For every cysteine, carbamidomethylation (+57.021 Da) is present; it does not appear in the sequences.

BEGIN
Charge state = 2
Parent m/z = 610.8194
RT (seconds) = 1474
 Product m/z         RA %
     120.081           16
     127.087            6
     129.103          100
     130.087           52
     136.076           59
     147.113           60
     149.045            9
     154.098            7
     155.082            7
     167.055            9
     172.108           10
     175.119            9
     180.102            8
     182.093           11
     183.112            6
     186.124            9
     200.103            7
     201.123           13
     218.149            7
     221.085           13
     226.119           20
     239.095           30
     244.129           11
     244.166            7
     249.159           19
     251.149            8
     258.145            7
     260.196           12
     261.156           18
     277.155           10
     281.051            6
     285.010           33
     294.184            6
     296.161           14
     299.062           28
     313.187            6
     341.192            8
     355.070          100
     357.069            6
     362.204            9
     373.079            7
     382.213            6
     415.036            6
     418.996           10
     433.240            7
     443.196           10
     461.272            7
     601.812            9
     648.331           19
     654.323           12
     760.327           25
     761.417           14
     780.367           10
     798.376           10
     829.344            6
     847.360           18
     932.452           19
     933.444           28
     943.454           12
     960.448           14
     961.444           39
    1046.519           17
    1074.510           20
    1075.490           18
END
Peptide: QALM[+15.9949]LSQASQK
Posterior probability: 99%
PTMs: oxidation on M4
Bonds covered: 7 of 10
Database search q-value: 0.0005
Observed mass: 1219.624 Da
Annotation: y1-H2O 129.103; y1-NH3 130.087; y1 147.113; a2 172.108; b2-H2O 182.093; b2 200.103; y2-NH3 258.145; b3-NH3 296.161; b3 313.187; y3 362.204; y4 433.240; b4-NH3 443.196; p-H2O^2 601.812; y6 648.331; y7 761.417

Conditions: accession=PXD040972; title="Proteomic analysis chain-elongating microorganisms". Sample conditions: organism: Clostridium kluyveri-dominated enrichment culture; material: cell pellet; medium: mineral medium. Peptides were produced with trypsin as the protease. Tandem mass spectra were obtained on Q Exactive by means of HCD fragmentation.